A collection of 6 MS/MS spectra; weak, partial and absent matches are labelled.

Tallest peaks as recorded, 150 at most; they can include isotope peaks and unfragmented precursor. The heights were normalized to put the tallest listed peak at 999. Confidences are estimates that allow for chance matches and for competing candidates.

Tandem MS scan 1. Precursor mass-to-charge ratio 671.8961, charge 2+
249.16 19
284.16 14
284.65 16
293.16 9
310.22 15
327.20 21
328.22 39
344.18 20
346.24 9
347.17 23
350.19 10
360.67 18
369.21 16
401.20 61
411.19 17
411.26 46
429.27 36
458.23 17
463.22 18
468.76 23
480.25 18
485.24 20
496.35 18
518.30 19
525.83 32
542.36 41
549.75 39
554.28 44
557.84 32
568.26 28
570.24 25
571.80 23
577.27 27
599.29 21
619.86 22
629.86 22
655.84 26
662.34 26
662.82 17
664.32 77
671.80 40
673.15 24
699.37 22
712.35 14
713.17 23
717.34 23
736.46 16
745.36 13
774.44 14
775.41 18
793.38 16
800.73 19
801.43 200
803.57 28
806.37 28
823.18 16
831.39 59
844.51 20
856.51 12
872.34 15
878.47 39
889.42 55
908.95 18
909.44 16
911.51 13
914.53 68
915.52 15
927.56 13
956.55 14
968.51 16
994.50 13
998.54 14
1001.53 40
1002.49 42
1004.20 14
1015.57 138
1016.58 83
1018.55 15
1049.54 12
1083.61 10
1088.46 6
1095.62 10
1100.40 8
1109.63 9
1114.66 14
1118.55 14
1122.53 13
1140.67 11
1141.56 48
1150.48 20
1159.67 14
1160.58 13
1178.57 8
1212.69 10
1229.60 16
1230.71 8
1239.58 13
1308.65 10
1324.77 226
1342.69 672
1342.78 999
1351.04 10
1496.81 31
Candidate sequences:
- LK(hib)TLPDEVLTK - 40%
Ions assigned:
- 310.22: b2-H2O
- 328.22: b2
- 344.18: y6-NH3++
- 369.21: b6-NH3++
- 411.26: b3-H2O
- 429.27: b3
- 542.36: b4
- 801.43: y7
- 914.53: y8
- 998.54: y9-NH3
- 1015.57: y9
- 1095.62: b9
- 1212.69: y10-NH3
- 1342.78: prec

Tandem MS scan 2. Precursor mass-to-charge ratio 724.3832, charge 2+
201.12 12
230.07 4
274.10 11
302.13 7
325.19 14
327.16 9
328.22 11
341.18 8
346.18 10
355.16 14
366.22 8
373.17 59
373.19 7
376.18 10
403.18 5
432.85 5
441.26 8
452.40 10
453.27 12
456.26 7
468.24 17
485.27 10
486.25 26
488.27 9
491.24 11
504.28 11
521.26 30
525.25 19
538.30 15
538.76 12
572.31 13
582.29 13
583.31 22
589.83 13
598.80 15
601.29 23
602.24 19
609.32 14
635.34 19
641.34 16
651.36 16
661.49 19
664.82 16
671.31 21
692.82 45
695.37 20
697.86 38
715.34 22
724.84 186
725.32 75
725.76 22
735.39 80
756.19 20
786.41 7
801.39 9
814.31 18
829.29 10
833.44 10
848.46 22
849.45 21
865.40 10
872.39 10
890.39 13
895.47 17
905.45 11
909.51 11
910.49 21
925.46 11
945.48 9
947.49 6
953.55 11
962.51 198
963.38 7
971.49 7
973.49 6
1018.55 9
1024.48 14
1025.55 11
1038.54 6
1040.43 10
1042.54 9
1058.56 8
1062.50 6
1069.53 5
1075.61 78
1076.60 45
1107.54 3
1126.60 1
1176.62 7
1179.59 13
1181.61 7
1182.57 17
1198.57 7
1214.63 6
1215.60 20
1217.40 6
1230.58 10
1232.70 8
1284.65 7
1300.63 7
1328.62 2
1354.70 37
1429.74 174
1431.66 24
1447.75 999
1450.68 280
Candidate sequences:
- ESGVINLK(hib)DATSK - 90%
Ions assigned:
- 274.10: b3
- 355.16: b4-H2O
- 373.17: b4
- 468.24: b5-H2O
- 486.25: b5
- 521.26: y5
- 538.30: y9++
- 582.29: b6-H2O
- 598.80: b11-H2O++
- 651.36: y12-NH3++
- 695.37: b7-H2O
- 735.39: y6
- 848.46: y7
- 909.51: b8-H2O
- 910.49: b8-NH3
- 945.48: y8-NH3
- 962.51: y8
- 1042.54: b9
- 1058.56: y9-NH3
- 1075.61: y9
- 1214.63: b11
- 1447.75: prec

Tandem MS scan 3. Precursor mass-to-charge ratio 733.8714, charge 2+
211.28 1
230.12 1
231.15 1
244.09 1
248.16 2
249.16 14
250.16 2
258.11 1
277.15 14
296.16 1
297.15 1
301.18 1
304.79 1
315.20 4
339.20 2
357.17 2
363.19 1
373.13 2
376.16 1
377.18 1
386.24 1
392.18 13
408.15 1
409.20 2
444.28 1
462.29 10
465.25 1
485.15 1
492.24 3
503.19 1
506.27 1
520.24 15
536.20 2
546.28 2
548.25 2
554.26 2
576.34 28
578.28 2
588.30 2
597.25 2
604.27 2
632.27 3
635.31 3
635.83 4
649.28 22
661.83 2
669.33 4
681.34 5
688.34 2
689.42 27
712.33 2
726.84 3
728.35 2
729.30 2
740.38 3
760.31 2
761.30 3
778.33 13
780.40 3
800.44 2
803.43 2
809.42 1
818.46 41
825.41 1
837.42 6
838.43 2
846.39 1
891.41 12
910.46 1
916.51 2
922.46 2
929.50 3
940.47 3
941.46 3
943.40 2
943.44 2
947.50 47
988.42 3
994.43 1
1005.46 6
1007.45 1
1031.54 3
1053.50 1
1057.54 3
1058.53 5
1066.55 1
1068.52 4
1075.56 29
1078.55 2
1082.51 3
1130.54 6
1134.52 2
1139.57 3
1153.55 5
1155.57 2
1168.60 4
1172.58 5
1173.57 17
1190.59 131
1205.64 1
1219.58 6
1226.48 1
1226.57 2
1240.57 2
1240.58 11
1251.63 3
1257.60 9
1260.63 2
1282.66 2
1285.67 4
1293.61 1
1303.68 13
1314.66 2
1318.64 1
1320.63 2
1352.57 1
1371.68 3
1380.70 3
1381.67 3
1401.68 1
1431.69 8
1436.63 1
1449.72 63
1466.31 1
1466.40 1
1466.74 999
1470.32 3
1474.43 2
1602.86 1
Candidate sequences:
- YIDQEELNK(hib)TK - 90%
Ions assigned:
- 248.16: y2
- 249.16: a2
- 250.16: a2 isotope
- 277.15: b2
- 357.17: internal IDQ
- 392.18: b3
- 444.28: y3-H2O
- 462.29: y3
- 465.25: y7-H2O++
- 520.24: b4
- 576.34: y4
- 649.28: b5
- 689.42: y5
- 760.31: b6-H2O
- 761.30: b6-NH3
- 778.33: b6
- 818.46: y6
- 891.41: b7
- 929.50: y7-H2O
- 947.50: y7
- 988.42: b8-NH3
- 1005.46: b8
- 1058.53: y8-NH3
- 1075.56: y8
- 1172.58: y9-H2O
- 1173.57: y9-NH3
- 1190.59: y9
- 1219.58: b9
- 1285.67: y10-H2O
- 1303.68: y10
- 1320.63: b10
- 1466.74: prec

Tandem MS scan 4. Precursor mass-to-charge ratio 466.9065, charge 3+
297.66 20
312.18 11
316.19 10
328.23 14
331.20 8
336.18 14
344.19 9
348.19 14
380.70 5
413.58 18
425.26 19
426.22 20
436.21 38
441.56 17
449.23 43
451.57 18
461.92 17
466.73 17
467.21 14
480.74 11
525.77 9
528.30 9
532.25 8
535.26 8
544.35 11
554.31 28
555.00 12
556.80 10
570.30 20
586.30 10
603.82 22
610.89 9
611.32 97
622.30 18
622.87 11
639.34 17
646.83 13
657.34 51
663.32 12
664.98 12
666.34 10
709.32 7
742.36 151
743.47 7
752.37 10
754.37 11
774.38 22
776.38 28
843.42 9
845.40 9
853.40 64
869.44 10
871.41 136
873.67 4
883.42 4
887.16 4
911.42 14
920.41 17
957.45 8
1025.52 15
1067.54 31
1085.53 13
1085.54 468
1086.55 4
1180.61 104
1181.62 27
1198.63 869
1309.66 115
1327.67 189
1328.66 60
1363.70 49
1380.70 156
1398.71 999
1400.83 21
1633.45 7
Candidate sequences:
- AEIK(hib)EMGEIHR - 85%
Ions assigned:
- 297.66: y5-NH3++
- 312.18: y2
- 425.26: y3
- 436.21: y7++
- 528.30: b4
- 532.25: internal K(hib)EMG
- 535.26: b9-H2O++
- 554.31: y4
- 611.32: y5
- 639.34: b5-H2O
- 657.34: b5
- 742.36: y6
- 845.40: b7
- 853.40: y7-H2O
- 871.41: y7
- 1067.54: y8-H2O
- 1085.54: y8
- 1086.55: y8 isotope
- 1180.61: y9-H2O
- 1181.62: y9-H2O isotope
- 1198.63: y9
- 1309.66: y10-H2O
- 1327.67: y10
- 1328.66: y10 isotope
- 1398.71: prec

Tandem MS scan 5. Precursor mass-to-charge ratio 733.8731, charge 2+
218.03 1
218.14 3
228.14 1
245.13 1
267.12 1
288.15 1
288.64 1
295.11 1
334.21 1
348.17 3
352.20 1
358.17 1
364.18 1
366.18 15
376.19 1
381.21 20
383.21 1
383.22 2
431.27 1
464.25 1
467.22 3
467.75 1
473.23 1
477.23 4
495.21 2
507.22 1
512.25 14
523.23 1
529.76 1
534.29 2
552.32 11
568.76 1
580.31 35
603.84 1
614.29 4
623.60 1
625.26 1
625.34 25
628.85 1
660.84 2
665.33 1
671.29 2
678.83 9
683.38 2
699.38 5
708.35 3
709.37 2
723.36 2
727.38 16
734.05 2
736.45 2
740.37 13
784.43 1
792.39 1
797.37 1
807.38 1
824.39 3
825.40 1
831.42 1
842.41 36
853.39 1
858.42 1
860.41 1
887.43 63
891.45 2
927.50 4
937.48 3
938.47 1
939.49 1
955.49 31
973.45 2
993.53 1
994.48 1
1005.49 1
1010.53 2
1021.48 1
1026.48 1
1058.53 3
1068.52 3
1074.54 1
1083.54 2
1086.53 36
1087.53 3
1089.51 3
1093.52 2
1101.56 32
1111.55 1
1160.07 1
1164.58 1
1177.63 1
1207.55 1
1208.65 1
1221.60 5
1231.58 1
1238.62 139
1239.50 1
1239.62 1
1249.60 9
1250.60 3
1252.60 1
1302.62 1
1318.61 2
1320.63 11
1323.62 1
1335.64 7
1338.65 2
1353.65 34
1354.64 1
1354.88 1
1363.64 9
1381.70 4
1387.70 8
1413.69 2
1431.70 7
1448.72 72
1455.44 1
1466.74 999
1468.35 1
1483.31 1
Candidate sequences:
- LDHK(hib)FDLMYAK - 90%
Ions assigned:
- 348.17: b3-H2O
- 364.18: y3-NH3
- 366.18: b3
- 376.19: internal FDL
- 381.21: y3
- 467.22: internal DHK(hib)
- 477.23: internal K(hib)FD
- 507.22: internal FDLM
- 512.25: y4
- 523.23: internal DLMY
- 552.32: a4
- 580.31: b4
- 614.29: internal DHK(hib)F
- 625.34: y5
- 699.38: a5
- 709.37: b5-H2O
- 727.38: b5
- 740.37: y6
- 824.39: b6-H2O
- 842.41: b6
- 887.43: y7
- 927.50: a7
- 937.48: b7-H2O
- 955.49: b7
- 1058.53: a8
- 1068.52: b8-H2O
- 1086.53: b8
- 1087.53: b8 isotope
- 1101.56: y8
- 1221.60: y9-NH3
- 1231.58: b9-H2O
- 1238.62: y9
- 1239.62: y9 isotope
- 1249.60: b9
- 1250.60: b9 isotope
- 1302.62: b10-H2O
- 1320.63: b10
- 1335.64: y10-H2O
- 1353.65: y10
- 1466.74: prec

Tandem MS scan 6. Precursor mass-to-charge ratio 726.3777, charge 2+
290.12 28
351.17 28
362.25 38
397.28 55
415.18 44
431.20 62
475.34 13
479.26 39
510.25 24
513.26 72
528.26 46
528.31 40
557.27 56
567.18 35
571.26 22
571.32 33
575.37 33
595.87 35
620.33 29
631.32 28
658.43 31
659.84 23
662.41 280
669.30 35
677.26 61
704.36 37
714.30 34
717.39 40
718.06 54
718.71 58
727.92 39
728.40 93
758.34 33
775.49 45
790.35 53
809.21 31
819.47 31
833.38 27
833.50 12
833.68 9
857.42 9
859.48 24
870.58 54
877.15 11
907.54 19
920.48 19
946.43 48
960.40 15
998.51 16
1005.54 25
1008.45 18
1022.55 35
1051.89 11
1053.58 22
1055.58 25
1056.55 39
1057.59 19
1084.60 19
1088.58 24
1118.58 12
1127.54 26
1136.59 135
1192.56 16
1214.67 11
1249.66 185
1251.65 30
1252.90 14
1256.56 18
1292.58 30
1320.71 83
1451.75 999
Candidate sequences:
- MALDDMISTLK(hib)K - 75%
- MALDDMISTLKK(hib) - 15%
Ions assigned (best match):
- 415.18: internal ALDD
- 431.20: b4
- 662.41: y5
- 677.26: b6
- 775.49: y6
- 790.35: b7
- 960.40: b9-H2O
- 1118.58: y9-H2O
- 1136.59: y9
- 1249.66: y10
- 1320.71: y11
- 1451.75: prec

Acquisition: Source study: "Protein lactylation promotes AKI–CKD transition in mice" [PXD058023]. This one is from Mus musculus. The proteins underwent trypsin digestion. Spectra from timsTOF Pro. Multiply charged fragments may be listed at their singly charged m/z, since the data were charge-deconvoluted.